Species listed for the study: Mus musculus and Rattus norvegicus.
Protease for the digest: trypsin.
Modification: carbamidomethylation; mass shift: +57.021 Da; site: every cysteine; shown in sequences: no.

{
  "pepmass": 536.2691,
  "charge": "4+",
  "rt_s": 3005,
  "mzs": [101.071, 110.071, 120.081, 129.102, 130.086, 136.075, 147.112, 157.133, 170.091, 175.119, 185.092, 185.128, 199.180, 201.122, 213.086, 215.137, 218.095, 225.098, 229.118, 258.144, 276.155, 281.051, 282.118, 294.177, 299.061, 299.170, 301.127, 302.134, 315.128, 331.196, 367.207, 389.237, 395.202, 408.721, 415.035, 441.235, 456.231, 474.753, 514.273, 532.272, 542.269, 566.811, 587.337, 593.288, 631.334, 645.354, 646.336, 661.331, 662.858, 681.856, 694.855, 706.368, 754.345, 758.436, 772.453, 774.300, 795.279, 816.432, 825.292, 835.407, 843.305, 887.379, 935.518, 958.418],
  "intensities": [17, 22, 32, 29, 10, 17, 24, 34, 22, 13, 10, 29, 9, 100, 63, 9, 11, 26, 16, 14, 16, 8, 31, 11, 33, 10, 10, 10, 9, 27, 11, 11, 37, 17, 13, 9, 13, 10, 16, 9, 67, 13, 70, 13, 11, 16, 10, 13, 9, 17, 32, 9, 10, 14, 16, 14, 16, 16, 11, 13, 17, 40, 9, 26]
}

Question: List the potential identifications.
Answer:
* SHGIFPDPSKDM[+15.9949]QVPTIEK, probability 0.99

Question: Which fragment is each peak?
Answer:
101.071 → imm Q
110.071 → imm H
120.081 → imm F
129.102 → y1-H2O
130.086 → y1-NH3
147.112 → y1
225.098 → b2
258.144 → y2-H2O
276.155 → y2
282.118 → b3
294.177 → y5++
367.207 → a4
389.237 → y3
395.202 → b4
441.235 → internal PTIE
514.273 → a5
542.269 → b5
587.337 → y5
646.336 → y11++
662.858 → y12-CH4SO++
694.855 → y12++
754.345 → b7

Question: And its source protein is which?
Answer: Protein piccolo (Pclo, Q9QYX7, Mus musculus), residues 4784 to 4802 (other genes whose proteins hold it: 1).

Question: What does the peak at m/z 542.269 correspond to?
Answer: m/z 542.269, ion b5, the first 5 residues (SHGIF), charge 1+.

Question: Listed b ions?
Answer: b2, b3, b4, b5 and b7.